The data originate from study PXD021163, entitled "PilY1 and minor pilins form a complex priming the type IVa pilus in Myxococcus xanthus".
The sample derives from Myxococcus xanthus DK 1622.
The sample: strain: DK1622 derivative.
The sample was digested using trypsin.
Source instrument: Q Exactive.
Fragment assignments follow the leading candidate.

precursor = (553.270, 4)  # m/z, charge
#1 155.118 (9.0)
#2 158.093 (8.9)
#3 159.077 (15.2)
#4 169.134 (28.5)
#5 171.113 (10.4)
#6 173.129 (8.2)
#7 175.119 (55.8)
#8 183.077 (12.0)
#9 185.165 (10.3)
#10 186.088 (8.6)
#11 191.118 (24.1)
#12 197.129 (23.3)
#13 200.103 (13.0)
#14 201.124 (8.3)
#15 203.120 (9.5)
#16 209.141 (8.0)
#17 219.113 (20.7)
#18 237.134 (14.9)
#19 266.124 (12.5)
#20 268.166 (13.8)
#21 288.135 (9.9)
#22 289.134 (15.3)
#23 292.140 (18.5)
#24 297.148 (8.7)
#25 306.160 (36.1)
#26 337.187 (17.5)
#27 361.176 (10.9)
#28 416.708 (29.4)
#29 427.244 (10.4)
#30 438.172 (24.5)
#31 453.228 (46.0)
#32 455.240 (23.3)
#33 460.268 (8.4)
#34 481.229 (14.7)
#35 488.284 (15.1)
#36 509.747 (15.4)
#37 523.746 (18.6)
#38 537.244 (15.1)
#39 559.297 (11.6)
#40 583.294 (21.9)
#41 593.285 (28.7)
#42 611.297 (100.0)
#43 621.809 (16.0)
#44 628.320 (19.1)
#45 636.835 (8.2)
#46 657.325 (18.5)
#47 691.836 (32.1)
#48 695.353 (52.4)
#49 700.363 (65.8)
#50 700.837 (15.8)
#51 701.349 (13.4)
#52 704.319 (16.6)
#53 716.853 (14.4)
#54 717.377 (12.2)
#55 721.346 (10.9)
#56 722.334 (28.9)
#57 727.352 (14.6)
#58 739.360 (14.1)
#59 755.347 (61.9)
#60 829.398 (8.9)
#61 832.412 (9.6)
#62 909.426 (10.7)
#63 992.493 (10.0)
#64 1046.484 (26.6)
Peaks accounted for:
175.119  y1 +R
306.160  y2 +M
453.228  y3 +F
611.297  y5 +GT
739.360  y6 +Q
219.113  b2 +AF
455.240  b4 +VH
583.294  b5 +Q
755.347  b7 +GD
909.426  b9 +PG
1046.484  b10 +H
523.746  b10++
621.809  b12++ +PV
657.325  b13++ +A
700.837  b14++ +S
158.093  y1-NH3
289.134  y2-NH3
537.244  y4-NH3
593.285  y5-H2O
297.148  y5-H2O++
721.346  y6-H2O
722.334  y6-NH3
361.176  y6-H2O++
691.836  b14-H2O++
727.352  b15-H2O++
191.118  a2
427.244  a4
159.077  internal AS
169.134  internal PV-CO
171.113  internal VA
186.088  internal QG
197.129  internal PV
200.103  internal AQ
209.141  internal VH-CO
237.134  internal VH
266.124  internal HQ
268.166  internal PVA
292.140  internal PGH
438.172  internal HQGD
559.297  internal PGHPVA
Interpretation: AFVHQGDPGHPVASAQGTFMR (99%)
Mods: none
Molecular formula: C97H144N30O28S
Calculated mass: 2209.0487 Da
Matched intensity: 69%
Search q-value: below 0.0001